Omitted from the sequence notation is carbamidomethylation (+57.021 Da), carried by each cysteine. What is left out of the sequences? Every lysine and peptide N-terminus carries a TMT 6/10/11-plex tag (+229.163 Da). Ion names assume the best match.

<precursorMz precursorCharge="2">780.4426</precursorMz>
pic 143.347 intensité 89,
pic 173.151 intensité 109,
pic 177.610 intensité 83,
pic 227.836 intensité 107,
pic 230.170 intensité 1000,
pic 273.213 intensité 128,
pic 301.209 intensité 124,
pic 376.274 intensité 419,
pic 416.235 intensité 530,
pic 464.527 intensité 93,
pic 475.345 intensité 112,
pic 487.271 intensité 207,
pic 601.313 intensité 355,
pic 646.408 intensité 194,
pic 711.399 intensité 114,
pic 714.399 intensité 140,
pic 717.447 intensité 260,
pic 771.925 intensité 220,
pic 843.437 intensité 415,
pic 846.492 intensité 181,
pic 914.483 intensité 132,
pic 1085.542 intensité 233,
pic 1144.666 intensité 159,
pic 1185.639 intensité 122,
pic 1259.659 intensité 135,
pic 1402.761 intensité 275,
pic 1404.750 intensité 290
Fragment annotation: {"intact tag": 230.17, "b2": 416.24, "y1": 376.27, "b6": 843.44, "b4": 601.31, "y5": 717.45, "b9": 1085.54, "parent-17^2": 771.93, "b3": 487.27, "y4": 646.41, "y6": 846.49, "y9": 1144.67, "b5": 714.40, "y10": 1259.66, "b7": 914.48, "a1": 273.21, "b1": 301.21, "y2": 475.35}
Candidates, best first:
  ADANLEAGNVK	99%
Mods: only the fixed ones | Calculated mass: 1558.8721 Da | Intensity explained: 79% | Bonds covered: 9 of 10 | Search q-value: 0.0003 | From protein: Fibrillin-1 (FBN1, P35555) | Protein positions: 25-35 | Cleavage: one end was not made by the enzyme | Order not shown by the fragments: G8-N9

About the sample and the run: The biological source of the sample is Homo sapiens. The sample: material: vitreous humor. Protease used: trypsin. Acquisition: HCD on Orbitrap Exploris 480.